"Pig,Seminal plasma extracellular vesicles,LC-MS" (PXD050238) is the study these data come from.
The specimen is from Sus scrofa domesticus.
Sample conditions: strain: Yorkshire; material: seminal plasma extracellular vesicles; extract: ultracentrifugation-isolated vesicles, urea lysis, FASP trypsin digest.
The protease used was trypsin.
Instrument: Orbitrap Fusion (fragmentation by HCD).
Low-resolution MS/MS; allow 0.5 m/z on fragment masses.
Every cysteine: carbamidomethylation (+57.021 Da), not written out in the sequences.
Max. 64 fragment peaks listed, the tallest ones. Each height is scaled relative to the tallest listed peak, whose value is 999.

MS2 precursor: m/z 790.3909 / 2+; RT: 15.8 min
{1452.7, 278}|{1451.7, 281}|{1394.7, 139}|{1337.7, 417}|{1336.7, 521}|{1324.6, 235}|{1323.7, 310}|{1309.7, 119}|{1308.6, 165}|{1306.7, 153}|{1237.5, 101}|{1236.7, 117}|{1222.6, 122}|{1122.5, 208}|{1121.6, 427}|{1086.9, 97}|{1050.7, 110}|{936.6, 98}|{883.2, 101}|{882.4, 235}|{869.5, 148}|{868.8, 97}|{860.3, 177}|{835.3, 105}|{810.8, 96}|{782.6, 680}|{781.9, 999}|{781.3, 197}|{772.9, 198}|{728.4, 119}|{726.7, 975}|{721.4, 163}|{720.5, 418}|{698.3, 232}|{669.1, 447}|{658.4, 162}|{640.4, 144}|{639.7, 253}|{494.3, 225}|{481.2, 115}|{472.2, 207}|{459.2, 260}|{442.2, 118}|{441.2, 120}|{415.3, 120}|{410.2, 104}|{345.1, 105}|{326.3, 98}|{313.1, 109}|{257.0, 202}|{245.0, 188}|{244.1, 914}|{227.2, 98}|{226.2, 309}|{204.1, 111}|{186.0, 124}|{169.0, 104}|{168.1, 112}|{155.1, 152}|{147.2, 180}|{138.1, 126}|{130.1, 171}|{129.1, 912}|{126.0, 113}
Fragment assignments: no assignments
Candidate sequences: no reliable match
Measured neutral mass: 1578.767 Da